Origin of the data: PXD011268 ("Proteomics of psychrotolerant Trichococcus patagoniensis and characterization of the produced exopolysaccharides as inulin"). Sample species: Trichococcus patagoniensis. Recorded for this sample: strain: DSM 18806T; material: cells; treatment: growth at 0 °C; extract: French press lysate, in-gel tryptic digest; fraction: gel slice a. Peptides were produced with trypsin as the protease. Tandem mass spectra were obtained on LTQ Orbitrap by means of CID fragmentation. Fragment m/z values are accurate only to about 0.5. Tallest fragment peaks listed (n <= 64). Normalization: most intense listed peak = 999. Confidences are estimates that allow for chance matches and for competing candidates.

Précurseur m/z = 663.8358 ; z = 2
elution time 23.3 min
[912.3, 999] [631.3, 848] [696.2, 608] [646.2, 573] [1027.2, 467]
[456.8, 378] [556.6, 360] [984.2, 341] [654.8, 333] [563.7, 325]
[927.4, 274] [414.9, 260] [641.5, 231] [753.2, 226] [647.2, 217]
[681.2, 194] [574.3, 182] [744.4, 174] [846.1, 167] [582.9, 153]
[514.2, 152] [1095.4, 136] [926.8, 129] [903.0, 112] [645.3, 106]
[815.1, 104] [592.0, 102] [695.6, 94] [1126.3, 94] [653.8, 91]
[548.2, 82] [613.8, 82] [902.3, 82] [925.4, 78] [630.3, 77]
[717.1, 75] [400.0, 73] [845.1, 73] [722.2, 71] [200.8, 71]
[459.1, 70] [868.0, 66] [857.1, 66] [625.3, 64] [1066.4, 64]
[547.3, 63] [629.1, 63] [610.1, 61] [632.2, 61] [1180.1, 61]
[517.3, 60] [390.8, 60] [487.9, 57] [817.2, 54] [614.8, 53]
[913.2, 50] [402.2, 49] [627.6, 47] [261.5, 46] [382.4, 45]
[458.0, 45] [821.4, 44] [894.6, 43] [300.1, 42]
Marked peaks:
b(2) 200.8
b(3) 300.1
y(4) 402.2
b(4) 414.9
y(10)++ 456.8
y(5) 459.1
y(11)++ 514.2
y(12)++ 563.7
y(6) 574.3
b(6) 582.9
y(7) 631.3
y(7) M+1 632.2
prec-H2O++ 654.8
b(7) 696.2
y(8) 744.4
b(8) 753.2
y(9) 815.1
y(10) 912.3
y(10) M+1 913.2
b(10) 925.4
y(11) 1027.2
b(12) 1095.4
y(12) 1126.3
Candidate: AEVDPALGN(deam)GGLGR (near certain)
Mods: deamidation on N9
Calculated monoisotopic mass: 1325.6575 Da
Precursor mass error: -0.4 ppm
Matched intensity: 56%
Backbone bonds with an ion: 10 of 13
From protein: Alpha-1,4 glucan phosphorylase (C8U37_105122, A0A2T5IN29)
Protein positions: 106-119
Order taken from the database: A1-E2, G11-L12, G13-R14